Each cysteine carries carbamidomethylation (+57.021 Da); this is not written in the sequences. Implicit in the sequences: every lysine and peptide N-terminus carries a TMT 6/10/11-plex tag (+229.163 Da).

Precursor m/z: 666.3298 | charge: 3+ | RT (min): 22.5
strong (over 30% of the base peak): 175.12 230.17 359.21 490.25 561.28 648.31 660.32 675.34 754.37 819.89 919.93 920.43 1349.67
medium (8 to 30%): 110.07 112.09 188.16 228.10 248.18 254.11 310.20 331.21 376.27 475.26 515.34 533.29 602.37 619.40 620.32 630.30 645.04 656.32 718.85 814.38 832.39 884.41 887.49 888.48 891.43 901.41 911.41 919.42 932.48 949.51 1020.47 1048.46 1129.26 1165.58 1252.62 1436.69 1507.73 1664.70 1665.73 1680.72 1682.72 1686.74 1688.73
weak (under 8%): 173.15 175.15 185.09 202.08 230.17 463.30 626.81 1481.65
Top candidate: EMASPSSESNESKR (confidence 0.99)
Formula: C75[13C]8H139N21[15N]2O31S | Bonds covered: 10 of 13 | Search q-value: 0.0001 | Organism: Mus musculus | Neutral mass: 1995.968 Da
Peak identities:
175.12  y1 +R
619.40  y3 +SK
310.20  y3^2
949.51  y6 +SNE
475.26  y6^2
1165.58  y8 +SE
1252.62  y9 +S
626.81  y9^2
1349.67  y10 +P
675.34  y10^2
1436.69  y11 +S
718.85  y11^2
1507.73  y12 +A
754.37  y12^2
819.89  y13^2 +M
359.21  b1 +E
490.25  b2 +M
561.28  b3 +A
648.31  b4 +S
832.39  b6 +PS
919.42  b7 +S
1048.46  b8 +E
515.34  y2-NH3
602.37  y3-NH3
932.48  y6-NH3
630.30  b4-H2O
814.38  b6-H2O
901.41  b7-H2O
331.21  a1
533.29  a3
620.32  a4
891.43  a7
1020.47  a8
660.32  precursor-H2O^3
185.09  internal SP
202.08  internal SN
112.09  Imm-R-NH3
230.17  whole tag

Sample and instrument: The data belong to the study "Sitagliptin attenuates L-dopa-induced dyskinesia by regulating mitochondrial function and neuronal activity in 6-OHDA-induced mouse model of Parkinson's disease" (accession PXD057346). The specimen is from Mus musculus. Experimental condition: run type: fraction series; material: striatum; mixed conditions: vehicle + L-dopa and sitagliptin + L-dopa; fraction: fraction 01. Digest: trypsin. Note that the data were acquired on Orbitrap Exploris 240 with HCD fragmentation.